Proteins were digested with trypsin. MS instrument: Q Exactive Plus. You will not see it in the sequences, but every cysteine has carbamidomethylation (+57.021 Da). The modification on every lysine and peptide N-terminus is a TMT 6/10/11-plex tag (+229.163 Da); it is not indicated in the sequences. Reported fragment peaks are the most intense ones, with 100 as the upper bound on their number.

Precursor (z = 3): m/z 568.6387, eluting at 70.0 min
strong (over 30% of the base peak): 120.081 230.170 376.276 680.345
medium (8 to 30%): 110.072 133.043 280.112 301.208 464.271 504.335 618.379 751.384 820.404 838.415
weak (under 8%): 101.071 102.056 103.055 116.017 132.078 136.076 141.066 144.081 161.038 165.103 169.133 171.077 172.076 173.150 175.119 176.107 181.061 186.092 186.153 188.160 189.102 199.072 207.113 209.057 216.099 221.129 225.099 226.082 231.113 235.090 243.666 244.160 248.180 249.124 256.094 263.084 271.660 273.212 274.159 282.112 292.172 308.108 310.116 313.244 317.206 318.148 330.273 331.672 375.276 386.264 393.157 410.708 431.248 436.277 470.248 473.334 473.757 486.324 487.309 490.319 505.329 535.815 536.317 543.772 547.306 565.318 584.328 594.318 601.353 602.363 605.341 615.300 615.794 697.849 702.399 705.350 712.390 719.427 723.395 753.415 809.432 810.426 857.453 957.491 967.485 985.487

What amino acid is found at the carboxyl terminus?
Lysine [K].

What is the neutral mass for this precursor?
Result 1702.894 Da; calc: (m/z − 1.00728) × 3.

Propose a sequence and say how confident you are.
AYTDASFTNQK, 0.99

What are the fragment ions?
101.071 (imm(Q)), 120.081 (imm(F)), 136.076 (imm(Y)), 216.099 (internal TN), 221.129 (internal FT-28), 230.170 (cleaved tag), 231.113 (internal FT-18), 244.160 (y2-17^2+), 249.124 (internal FT), 273.212 (a1), 301.208 (b1), 376.276 (y1), 436.277 (a2), 464.271 (b2), 486.324 (y2-18), 487.309 (y2-17), 504.335 (y2), 547.306 (b3-18), 565.318 (b3), 601.353 (y3-17), 618.379 (y3), 680.345 (b4), 702.399 (y4-17), 719.427 (y4), 751.384 (b5), 810.426 (a6), 820.404 (b6-18), 838.415 (b6), 957.491 (a7), 985.487 (b7)

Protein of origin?
Ceruloplasmin (CP, A0A8C0S5L9), residues 427 to 437.

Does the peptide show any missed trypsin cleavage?
Count: 0.